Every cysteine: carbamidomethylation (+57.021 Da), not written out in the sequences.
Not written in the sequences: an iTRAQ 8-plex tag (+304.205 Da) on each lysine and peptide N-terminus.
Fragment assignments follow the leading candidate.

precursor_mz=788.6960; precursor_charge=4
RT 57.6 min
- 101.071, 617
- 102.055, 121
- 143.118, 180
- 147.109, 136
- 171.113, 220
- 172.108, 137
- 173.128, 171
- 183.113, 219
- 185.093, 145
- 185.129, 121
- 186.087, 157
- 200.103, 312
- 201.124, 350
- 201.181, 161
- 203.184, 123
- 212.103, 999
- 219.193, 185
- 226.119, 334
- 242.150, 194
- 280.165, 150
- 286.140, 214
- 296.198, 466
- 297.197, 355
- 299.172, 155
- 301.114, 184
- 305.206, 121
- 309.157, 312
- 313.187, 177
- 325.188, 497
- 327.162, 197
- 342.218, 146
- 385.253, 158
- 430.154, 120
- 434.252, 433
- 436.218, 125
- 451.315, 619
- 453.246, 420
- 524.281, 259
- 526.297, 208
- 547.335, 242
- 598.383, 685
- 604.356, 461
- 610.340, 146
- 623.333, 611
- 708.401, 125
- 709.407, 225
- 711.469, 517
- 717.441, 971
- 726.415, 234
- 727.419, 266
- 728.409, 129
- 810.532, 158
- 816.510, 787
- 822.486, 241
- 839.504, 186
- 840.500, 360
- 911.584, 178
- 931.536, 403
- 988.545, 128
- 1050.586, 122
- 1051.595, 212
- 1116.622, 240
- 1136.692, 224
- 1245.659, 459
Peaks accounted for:
immonium Q 101.07
immonium E 102.06
int AVA 242.15
int VAD 286.14
int DGQ 301.11
int TPQ-H2O 309.16
int TPQ 327.16
int DGQE 430.15
b1 434.25
y1 451.32
b2 547.34
y2 598.38
b3 604.36
y3 711.47
b4 717.44
y4 810.53
b5 816.51
y5 911.58
b6 931.54
b7 988.55
b8 1116.62
y7 1136.69
b9 1245.66
Rank 1: ELGLVDGQELAVADVTTPQTVLFK (high)
Modified residues: only the fixed ones
Formula: C128[13C]14H235N33[15N]2O44
Theoretical neutral mass: 3150.7638 Da
Share of listed intensity explained: 46%
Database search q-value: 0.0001
Taxon: Capra hircus
Neutral mass: 3150.755 Da
Order taken from the database: L10-T17, P18-Q19

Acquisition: Organism: Capra hircus. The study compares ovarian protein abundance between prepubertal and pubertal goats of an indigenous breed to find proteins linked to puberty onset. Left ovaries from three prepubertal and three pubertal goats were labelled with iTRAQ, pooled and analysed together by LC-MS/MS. Recorded for this sample: strain: Anhui white goat; material: ovary; itraq mix: prepubertal and pubertal ovaries. Cleaved with trypsin. For these measurements the instrument was Q Exactive HF.